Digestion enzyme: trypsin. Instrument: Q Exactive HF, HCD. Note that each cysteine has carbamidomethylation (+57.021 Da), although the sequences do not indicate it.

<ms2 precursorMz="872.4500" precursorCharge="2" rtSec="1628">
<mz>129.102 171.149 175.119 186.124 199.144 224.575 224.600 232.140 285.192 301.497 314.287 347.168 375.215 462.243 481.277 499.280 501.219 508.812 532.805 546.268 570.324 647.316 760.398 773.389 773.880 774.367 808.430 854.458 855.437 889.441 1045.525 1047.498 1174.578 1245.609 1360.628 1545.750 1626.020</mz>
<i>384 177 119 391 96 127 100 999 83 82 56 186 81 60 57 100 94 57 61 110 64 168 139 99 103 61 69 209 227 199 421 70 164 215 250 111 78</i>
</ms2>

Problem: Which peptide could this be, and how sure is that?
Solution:
* VVGKDAEGVEITAQN(deam)GR 99%

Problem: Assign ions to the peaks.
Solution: y1 at 175.119; y2 at 232.140; y3 at 347.168; y5 at 546.268; y6 at 647.316; y7 at 760.398; y8 at 889.441; y10 at 1045.525; y11 at 1174.578; y12 at 1245.609; y13 at 1360.628; y15 at 1545.750; y15++ at 773.389; b2 at 199.144; b5 at 499.280; b6 at 570.324; b5-H2O at 481.277; a2 at 171.149; int(GK) at 186.124; int(VGK) at 285.192

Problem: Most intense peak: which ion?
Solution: The peak at m/z 232.140 belongs to y2, i.e. the last 2 residues (GR), charge 1+.

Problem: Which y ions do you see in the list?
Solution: y1, y2, y3, y5, y6, y7, y8, y10, y11, y12, y13 and y15.